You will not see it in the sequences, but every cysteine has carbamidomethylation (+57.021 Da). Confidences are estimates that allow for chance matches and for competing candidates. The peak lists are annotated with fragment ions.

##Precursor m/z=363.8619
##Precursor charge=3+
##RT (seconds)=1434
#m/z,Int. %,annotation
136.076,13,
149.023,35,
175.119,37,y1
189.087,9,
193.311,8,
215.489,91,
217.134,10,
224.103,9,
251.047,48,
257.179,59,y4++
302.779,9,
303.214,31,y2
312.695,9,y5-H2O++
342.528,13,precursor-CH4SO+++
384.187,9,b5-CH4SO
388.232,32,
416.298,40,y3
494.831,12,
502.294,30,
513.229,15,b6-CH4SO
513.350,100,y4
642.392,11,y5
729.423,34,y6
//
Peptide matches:
  M[Oxidation]GGVSEPLKR, very high
Modified residues: oxidation on M1
Calculated mass: 1088.5648 Da
Error: -0.9 ppm
Intensity explained: 54%
Backbone bonds with an ion: 6 of 9
Source protein: Myeloperoxidase (MPO, P05164)
Protein's organism: Homo sapiens
Neutral mass: 1088.564 Da
Termini: one end was not made by the enzyme

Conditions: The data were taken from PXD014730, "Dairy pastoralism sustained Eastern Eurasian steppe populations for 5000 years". The sample derives from Homo sapiens. Protein digestion was performed with trypsin. MS/MS acquired on Q Exactive.